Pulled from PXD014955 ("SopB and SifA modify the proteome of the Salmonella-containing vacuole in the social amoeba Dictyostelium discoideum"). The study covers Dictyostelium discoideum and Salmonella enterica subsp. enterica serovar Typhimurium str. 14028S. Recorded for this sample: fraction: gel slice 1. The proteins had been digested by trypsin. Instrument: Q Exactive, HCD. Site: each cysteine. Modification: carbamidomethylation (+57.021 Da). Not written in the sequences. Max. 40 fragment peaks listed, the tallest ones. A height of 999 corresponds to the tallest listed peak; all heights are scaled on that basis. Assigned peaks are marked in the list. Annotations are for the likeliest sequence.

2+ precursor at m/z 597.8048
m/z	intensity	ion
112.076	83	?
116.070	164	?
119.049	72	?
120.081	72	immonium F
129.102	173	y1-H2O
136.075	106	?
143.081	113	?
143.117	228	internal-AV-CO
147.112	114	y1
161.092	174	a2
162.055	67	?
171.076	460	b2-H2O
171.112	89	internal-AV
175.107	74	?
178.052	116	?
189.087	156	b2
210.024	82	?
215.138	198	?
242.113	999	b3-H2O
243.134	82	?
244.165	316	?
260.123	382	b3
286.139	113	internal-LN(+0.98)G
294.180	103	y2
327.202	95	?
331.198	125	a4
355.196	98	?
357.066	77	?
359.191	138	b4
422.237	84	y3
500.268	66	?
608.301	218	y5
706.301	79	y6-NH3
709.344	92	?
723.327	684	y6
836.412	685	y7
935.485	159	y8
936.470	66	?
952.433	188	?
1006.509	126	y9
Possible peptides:
- STAVLN(+0.98)GEQFK	high
Modified residues: deamidation on N6; Elemental formula: C52H83N13O19; Share of listed intensity explained: 71%; Bonds covered: 8 of 10; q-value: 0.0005; Protein match: Delta 9 fatty acid desaturase (DDB_G0273105, Q556T4); Location: 146-156; Neutral mass: 1193.595 Da; Residues whose order the peaks leave open: S1-T2, G7-E8